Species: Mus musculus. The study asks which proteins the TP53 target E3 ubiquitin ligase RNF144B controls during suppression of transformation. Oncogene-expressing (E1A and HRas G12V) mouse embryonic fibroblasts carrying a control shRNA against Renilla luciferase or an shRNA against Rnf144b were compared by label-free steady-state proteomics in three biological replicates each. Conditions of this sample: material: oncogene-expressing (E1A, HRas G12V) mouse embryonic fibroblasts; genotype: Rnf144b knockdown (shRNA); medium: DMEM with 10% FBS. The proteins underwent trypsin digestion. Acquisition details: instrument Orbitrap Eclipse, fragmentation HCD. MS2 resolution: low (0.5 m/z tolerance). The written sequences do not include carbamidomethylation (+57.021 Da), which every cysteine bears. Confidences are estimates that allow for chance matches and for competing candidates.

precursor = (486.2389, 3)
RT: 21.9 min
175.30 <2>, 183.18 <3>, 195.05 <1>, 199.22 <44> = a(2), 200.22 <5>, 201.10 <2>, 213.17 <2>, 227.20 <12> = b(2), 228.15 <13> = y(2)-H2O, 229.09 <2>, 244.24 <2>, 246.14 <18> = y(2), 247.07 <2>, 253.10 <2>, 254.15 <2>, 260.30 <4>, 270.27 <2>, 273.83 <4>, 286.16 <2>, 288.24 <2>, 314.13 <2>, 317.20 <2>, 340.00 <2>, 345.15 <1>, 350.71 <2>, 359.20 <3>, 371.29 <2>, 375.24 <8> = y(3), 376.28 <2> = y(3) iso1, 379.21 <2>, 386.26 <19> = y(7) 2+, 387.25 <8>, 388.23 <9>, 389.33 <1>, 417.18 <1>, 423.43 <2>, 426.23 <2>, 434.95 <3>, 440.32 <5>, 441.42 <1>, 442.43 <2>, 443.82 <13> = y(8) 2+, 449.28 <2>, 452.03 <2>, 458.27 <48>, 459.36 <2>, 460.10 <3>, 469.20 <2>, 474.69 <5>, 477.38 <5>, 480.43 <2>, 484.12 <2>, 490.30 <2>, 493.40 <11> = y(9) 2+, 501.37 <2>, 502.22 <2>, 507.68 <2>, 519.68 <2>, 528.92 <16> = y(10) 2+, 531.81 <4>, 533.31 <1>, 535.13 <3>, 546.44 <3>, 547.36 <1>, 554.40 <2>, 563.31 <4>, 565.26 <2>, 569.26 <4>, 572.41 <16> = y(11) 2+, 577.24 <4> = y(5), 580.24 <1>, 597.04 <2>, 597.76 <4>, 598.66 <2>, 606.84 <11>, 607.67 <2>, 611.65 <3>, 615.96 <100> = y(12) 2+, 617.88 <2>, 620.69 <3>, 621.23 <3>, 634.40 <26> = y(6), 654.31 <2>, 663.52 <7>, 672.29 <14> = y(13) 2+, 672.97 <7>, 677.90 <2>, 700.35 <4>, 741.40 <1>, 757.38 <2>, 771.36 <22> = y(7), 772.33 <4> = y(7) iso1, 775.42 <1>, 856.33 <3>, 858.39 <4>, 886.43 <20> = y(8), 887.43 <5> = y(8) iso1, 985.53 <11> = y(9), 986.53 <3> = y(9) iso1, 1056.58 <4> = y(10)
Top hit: LLSSAVDHGSDEAR
Certainty: high
PTMs: none; Monoisotopic mass: 1455.6954 Da; Explained intensity: 60%; Protein: T-complex protein 1 subunit beta (Cct2, P80314); Residues: 141-154; Organism: Mus musculus